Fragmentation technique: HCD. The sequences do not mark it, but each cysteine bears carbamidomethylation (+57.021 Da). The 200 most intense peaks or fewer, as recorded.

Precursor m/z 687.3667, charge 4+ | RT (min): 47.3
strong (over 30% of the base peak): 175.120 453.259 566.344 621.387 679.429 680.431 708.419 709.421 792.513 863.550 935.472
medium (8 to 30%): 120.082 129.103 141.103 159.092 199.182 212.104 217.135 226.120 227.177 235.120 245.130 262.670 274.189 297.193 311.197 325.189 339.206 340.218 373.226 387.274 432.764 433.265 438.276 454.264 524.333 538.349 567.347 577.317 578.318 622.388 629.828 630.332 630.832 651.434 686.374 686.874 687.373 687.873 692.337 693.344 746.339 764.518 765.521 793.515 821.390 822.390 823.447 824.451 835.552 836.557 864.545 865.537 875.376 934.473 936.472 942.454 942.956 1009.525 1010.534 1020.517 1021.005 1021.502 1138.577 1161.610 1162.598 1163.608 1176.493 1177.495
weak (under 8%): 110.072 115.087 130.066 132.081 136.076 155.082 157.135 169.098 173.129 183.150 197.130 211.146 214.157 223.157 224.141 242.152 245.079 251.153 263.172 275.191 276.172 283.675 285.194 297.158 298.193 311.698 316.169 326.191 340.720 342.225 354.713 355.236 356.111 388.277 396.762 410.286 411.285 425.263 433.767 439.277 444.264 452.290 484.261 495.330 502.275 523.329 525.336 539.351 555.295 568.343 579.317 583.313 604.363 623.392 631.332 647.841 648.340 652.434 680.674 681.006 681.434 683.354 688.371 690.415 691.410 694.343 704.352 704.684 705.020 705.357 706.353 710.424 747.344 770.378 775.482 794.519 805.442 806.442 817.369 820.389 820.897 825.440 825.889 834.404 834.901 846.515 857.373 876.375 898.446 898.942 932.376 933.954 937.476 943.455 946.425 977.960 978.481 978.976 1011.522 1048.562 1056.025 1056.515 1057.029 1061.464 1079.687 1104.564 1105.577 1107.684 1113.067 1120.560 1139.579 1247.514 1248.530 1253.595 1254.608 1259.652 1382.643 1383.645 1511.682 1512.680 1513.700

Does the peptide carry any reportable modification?
Nope.

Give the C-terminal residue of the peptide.
Arginine, i.e. R.

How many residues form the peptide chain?
The peptide is 23 residues long.

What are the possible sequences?
RAPQLLIAPFKEEDEWDSPHIVR 99%

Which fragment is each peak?
175.12 [y1]; 274.19 [y2]; 387.27 [y3]; 524.33 [y4]; 262.67 [y4^2]; 621.39 [y5]; 311.20 [y5^2]; 708.42 [y6]; 354.71 [y6^2]; 823.45 [y7]; 1009.53 [y8]; 1138.58 [y9]; 1253.60 [y10]; 1382.64 [y11]; 1511.68 [y12]; 820.39 [y13^2]; 942.45 [y15^2]; 648.34 [y22^4]; 453.26 [b4]; 566.34 [b5]; 283.68 [b5^2]; 679.43 [b6]; 340.22 [b6^2]; 792.51 [b7]; 396.76 [b7^2]; 863.55 [b8]; 1107.68 [b10]; 604.36 [y5-NH3]; 690.42 [y6-H2O]; 805.44 [y7-H2O]; 1120.56 [y9-H2O]; 775.48 [b7-NH3]; 425.26 [a4]; 538.35 [a5]; 651.43 [a6]; 764.52 [a7]; 835.55 [a8]; 141.10 [AP-CO internal]; 169.10 [AP internal]; 199.18 [LL-CO internal]; 214.16 [QL-CO internal]; 217.14 [PF-CO internal]; 223.16 [HI-CO internal]; 226.12 [PQ internal]; 227.18 [LL internal]; 235.12 [PH internal]; 242.15 [QL internal]; 245.08 [ED internal]; 245.13 [PF internal]; 251.15 [HI internal]; 276.17 [FK internal]; 297.16 [APQ internal]; 316.17 [APF internal]; 339.21 [PQL internal]; 355.24 [QLL internal]; 373.23 [PFK internal]; 444.26 [APFK internal]; 452.29 [PQLL internal]; 746.34 [PFKEED internal]; 110.07 [H immonium]; 120.08 [F immonium]; 159.09 [W immonium]; 263.17 [y4^2 isotope]; 275.19 [y2 isotope]; 311.70 [y5^2 isotope]; 340.72 [b6^2 isotope]; 388.28 [y3 isotope]; 454.26 [b4 isotope]; 525.34 [y4 isotope]; 539.35 [a5 isotope]; 567.35 [b5 isotope]; 622.39 [y5 isotope]; 623.39 [y5 2nd isotope]; 652.43 [a6 isotope]; 680.43 [b6 isotope]; 681.43 [b6 2nd isotope]; 709.42 [y6 isotope]; 710.42 [y6 2nd isotope]; 747.34 [PFKEED internal isotope]; 765.52 [a7 isotope]; 793.52 [b7 isotope]; 794.52 [b7 2nd isotope]; 806.44 [y7-H2O isotope]; 820.90 [y13^2 isotope]; 824.45 [y7 isotope]; 836.56 [a8 isotope]; 942.96 [y15^2 isotope]; 943.46 [y15^2 2nd isotope]; 1010.53 [y8 isotope]; 1139.58 [y9 isotope]; 1254.61 [y10 isotope]; 1383.65 [y11 isotope]; 1512.68 [y12 isotope]